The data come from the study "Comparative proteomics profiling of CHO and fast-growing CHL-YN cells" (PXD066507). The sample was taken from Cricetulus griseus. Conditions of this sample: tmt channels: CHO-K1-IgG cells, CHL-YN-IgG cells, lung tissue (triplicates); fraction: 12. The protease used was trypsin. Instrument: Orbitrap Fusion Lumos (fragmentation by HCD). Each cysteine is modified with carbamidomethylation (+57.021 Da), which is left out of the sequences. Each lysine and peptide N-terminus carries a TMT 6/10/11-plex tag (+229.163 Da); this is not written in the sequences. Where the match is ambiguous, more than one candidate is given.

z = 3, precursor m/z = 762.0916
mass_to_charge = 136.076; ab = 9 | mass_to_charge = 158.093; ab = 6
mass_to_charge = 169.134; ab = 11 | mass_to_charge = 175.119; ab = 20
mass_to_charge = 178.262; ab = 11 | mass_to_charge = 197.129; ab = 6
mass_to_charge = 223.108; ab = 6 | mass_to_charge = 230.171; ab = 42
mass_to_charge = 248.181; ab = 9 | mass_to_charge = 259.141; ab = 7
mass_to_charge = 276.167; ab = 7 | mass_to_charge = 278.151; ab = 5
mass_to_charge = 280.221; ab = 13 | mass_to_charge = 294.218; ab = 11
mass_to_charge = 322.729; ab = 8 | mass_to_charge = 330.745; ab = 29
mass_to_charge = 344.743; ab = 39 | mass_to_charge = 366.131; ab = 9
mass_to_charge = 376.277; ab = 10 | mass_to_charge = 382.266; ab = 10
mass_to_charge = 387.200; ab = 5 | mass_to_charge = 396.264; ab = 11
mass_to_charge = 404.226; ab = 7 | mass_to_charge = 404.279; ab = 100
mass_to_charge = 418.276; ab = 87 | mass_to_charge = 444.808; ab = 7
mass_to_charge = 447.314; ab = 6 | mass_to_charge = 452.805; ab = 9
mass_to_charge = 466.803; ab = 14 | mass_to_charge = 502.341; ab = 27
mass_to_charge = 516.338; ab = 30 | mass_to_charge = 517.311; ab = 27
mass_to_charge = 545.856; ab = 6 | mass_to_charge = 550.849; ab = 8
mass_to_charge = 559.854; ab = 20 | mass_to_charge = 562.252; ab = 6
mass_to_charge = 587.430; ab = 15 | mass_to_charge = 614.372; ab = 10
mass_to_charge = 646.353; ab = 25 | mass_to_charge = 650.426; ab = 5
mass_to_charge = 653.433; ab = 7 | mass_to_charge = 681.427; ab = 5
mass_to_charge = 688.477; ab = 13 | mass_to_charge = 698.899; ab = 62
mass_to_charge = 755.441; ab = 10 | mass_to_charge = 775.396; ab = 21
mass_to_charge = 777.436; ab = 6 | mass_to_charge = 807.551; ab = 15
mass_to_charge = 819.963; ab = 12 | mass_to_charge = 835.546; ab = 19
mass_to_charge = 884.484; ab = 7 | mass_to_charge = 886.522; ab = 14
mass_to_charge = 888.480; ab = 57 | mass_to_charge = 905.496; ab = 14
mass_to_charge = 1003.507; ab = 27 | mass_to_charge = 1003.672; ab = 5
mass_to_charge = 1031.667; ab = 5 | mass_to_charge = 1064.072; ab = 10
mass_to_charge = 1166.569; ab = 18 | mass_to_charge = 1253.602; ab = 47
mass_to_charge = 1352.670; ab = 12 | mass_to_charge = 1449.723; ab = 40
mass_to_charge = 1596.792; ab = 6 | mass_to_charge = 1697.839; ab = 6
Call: KTFPVSYDLEELQTR (99%)
Elemental formula: C98[13C]8H168N22[15N]2O31
Error: +0.6 ppm
Matched intensity: 70%
Backbone bonds with an ion: 14 of 14
Fragment annotation:
Y immonium	136.08
y1-NH3	158.09
int. PV-CO	169.13
y1	175.12
int. PV	197.13
tag ion	230.17
y2-NH3	259.14
y2	276.17
b1++	294.22
b2++	344.74
int. SYD	366.13
y3-NH3	387.20
y3	404.23
b3++	418.28
b4++	466.80
b5++	516.34
y4	517.31
b6-H2O++	550.85
b6++	559.85
int. PVSYD	562.25
b1	587.43
y5	646.35
b2	688.48
b8++	698.90
b9++	755.44
y6	775.40
a3	807.55
b10++	819.96
b3	835.55
b11++	884.48
y7	888.48
y8	1003.51
a5	1003.67
b5	1031.67
y9	1166.57
y10	1253.60
y11	1352.67
y12	1449.72
y13	1596.79
y14	1697.84